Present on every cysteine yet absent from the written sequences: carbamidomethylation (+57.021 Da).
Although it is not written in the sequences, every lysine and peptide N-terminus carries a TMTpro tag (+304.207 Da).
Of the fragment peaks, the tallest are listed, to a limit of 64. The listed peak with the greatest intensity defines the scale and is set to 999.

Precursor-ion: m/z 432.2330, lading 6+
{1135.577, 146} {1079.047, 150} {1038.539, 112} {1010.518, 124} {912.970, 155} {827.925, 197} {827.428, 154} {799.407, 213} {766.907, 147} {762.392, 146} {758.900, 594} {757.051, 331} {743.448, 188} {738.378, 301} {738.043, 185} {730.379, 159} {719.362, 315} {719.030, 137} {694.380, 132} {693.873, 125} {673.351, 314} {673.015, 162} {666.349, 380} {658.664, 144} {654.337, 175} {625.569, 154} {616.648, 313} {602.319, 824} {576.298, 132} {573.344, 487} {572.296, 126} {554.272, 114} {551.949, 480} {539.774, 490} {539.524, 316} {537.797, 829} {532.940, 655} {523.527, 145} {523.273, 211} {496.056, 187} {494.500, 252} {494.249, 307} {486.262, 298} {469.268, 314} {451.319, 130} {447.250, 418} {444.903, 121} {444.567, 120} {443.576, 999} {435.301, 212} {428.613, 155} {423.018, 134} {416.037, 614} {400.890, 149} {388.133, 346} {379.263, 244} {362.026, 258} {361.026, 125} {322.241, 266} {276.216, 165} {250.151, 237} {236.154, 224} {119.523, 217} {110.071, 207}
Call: GHGLGHGHEQQHGLGHGHK 0.95
Modified residues: only the fixed ones
Calculated monoisotopic mass: 2587.3514 Da
Precursor mass error: +1.1 ppm
Bond coverage: 13 of 18
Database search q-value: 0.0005
Protein match: Kininogen-1 (KNG1, P01042)
Species: Homo sapiens
Residues whose order the peaks leave open: L4-G5, H6-G7, L14-H16, G17-H18
Annotation:
- Imm-H, 110.071
- b2^2+, 250.151
- c1, 379.263
- z1, 435.301
- c10^3+, 444.567
- c10^3+ iso1, 444.903
- y1, 451.319
- c7^2+, 469.268
- c12^3+, 532.940
- c8^2+, 537.797
- c13^3+, 551.949
- c3, 573.344
- c9^2+, 602.319
- c16^3+, 654.337
- c10^2+, 666.349
- z16^3+, 673.015
- z16^3+ iso1, 673.351
- z10^2+, 693.873
- z10^2+ iso1, 694.380
- c18^3+, 719.030
- c18^3+ iso1, 719.362
- c11^2+, 730.379
- c5, 743.448

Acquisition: The sample was obtained from Homo sapiens. Sample conditions: material: aortic valve leaflet; extract: guanidine HCl extract, glycopeptide enriched (HILIC-Z); multiplexed groups: control valve, noncalcified and calcified regions of diseased valve, pooled reference. The proteins had been digested by trypsin. Instrument = Orbitrap Ascend; fragmentation = EThcD.